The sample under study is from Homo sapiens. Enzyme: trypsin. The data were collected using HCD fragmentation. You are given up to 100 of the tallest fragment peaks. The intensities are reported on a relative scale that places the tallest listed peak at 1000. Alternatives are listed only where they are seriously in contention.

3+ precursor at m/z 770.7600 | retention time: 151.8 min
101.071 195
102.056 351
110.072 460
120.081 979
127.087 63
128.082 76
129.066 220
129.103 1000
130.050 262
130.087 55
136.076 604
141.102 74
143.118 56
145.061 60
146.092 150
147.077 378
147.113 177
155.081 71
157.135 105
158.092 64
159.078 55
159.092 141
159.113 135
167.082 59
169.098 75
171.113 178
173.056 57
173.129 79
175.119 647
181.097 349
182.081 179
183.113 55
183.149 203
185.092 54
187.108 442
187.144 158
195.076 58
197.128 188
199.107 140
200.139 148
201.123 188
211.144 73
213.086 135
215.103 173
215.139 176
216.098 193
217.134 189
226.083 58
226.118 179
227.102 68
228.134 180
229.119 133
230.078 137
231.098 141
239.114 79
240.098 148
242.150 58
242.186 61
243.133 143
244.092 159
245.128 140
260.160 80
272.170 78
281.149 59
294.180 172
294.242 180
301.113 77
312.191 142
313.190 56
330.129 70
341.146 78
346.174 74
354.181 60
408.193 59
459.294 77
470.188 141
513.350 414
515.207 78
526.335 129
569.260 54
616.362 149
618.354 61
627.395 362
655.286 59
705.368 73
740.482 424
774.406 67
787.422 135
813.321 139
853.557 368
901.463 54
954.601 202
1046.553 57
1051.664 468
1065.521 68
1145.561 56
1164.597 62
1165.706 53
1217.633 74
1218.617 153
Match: FPTLTNINENNPTLLNPIKR at M+1
Match probability: 0.90
Mods: none
Molecular formula: C103H169N29O31
Cleavages seen: 12 of 19
Interpreted peaks: imm E (102.06) | imm F (120.08) | y1-NH3 (158.09) | y1 (175.12) | y3-NH3++ (200.14) | a2 (217.13) | b2 (245.13) | internal-PTL-H2O (294.18) | internal-PTL (312.19) | b3 (346.17) | y4 (513.35) | y9++ (526.34) | y5 (627.40) | y6 (740.48) | b7 (787.42) | y7 (853.56) | b8 (901.46) | y8 (954.60) | y9 (1051.66) | y10 (1165.71)